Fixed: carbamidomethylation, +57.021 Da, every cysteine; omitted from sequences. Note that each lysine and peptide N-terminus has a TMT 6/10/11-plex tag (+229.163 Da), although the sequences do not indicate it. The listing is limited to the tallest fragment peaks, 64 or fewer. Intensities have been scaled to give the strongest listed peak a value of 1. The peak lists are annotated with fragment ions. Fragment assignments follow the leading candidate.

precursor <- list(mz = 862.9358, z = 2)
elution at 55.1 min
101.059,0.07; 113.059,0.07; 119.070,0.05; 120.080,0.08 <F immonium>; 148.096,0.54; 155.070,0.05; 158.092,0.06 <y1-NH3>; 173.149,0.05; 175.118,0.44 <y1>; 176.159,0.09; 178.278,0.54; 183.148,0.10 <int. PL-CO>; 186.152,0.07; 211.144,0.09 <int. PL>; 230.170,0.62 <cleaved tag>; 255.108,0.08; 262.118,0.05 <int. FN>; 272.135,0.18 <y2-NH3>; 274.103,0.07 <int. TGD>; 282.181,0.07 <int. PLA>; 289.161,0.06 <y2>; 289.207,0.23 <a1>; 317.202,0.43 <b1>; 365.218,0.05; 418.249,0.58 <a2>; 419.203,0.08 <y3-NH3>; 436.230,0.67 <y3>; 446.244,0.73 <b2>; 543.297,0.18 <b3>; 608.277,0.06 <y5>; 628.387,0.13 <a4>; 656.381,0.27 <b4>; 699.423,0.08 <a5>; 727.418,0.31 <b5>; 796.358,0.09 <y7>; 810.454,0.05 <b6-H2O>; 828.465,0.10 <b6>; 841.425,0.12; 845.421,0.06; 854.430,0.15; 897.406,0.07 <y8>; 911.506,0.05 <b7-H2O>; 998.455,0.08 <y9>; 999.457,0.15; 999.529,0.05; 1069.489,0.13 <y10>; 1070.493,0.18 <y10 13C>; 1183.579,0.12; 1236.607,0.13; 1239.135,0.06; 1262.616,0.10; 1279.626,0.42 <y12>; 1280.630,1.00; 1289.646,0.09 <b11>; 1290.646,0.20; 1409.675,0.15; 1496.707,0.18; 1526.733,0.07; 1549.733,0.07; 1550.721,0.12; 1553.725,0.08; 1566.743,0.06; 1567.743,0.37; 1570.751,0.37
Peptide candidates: {"SEPLATTSTGDFNR": 0.99}
PTMs: only the fixed ones | Calculated monoisotopic mass: 1723.8580 Da | Precursor mass error: -0.5 ppm | Cleavages seen: 11 of 13 | Termini: one end was not made by the enzyme

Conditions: The study covers Canis lupus familiaris and Angiostrongylus vasorum. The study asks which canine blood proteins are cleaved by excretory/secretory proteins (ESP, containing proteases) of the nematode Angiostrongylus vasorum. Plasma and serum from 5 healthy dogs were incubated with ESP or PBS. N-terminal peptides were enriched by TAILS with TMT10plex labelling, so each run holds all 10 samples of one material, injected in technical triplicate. The sample: material: plasma (citrate); health: healthy; tmt channels: Angiostrongylus vasorum ESP-treated and PBS control, 5 dogs each; extract: post-polymer N-terminal peptides (TAILS). The proteins had been digested by trypsin. Acquisition details: instrument Orbitrap Fusion Lumos, fragmentation HCD.